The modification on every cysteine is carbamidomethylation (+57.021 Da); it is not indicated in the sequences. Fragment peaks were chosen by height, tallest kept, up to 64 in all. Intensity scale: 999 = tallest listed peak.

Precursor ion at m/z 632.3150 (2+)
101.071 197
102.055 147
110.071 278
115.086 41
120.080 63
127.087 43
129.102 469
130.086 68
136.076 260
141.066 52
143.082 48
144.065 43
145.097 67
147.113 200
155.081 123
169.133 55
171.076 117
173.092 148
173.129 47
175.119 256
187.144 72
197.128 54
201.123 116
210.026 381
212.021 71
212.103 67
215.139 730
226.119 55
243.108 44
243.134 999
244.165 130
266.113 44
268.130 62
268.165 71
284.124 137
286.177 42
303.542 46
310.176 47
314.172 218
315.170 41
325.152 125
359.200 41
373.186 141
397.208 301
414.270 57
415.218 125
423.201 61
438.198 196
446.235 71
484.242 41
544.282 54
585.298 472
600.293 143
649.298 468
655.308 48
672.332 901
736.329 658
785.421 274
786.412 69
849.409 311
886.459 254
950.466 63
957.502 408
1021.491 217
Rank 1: LEATISPETM[Oxidation]R
Chance of being right: 99%
PTMs: oxidation on M10
Chemical formula: C52H90N14O20S
Theoretical neutral mass: 1262.6177 Da
Precursor error: -1.7 ppm
Intensity explained: 58%
Backbone bonds with an ion: 7 of 10
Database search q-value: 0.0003
Source protein: Versican core protein (VCAN, P13611)
Residues: 1012-1022
Organism: Homo sapiens
Order not shown by the fragments: L1-E2, P7-E8, T9-M10
Annotation: b2 at 243.134 | y6-CH4SO at 672.332 | a2 at 215.139 | y6 at 736.329 | y5-CH4SO at 585.298 | y5 at 649.298 | y9-CH4SO at 957.502 | y7 at 849.409 | b4-H2O at 397.208 | y1 at 175.119 | y8-CH4SO at 886.459 | b3 at 314.172 | y9 at 1021.491 | Imm-E at 102.055 | b4 at 415.218 | y5 2+ at 325.152 | y8 at 950.466 | y3 at 423.201 | a3 at 286.177

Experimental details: The sample was obtained from Homo sapiens. The sample: material: aortic valve leaflet; extract: 4 M guanidine hydrochloride extract (core matrisome), deglycosylated. Peptides were produced with trypsin as the protease. Fragmentation was carried out by HCD, with Q Exactive HF as the instrument.